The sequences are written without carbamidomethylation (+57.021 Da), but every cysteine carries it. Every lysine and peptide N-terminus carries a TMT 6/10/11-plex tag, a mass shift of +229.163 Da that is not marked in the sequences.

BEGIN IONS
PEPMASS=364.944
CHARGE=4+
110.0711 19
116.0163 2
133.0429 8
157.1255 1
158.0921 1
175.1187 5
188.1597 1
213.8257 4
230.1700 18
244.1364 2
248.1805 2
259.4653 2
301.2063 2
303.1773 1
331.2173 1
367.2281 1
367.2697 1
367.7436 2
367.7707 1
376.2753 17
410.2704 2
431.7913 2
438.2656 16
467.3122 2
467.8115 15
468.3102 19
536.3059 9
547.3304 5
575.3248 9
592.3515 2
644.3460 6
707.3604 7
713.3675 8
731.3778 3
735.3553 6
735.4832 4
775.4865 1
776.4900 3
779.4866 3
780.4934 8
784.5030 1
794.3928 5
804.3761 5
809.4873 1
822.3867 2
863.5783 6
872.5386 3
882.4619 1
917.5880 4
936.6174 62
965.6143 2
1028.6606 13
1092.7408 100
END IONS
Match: AHHCSVCK
Reliability: secure
Modifications: only the fixed ones; Theoretical neutral mass: 1455.7481 Da; Explained intensity: 30%; Cleavages seen: 7 of 7; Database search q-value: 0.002; Protein: Palmitoyltransferase ZDHHC3 (ZDHHC3, Q9NYG2); Species: Homo sapiens; Observed mass: 1455.747 Da
Peak identities: 110.0711 is H immonium; 133.0429 is C(cam) immonium; 230.1700 is cleaved tag; 301.2063 is b1; 376.2753 is y1; 410.2704 is a2; 438.2656 is b2; 536.3059 is y2; 547.3304 is a3; 575.3248 is b3; 707.3604 is a4; 735.3553 is b4; 794.3928 is a5; 804.3761 is b5-H2O; 822.3867 is b5

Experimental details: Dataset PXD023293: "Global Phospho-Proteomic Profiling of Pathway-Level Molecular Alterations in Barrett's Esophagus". The biological material was derived from Homo sapiens. Experimental condition: material: esophageal biopsy; multiplexed: Barrett's esophagus, paired adjacent normal and non-Barrett's control biopsies. Protein cleavage by trypsin. What were the spectra measured on? Q Exactive HF-X. Fragment m/z values are singly charged equivalents where a charge could be assigned, and as recorded otherwise.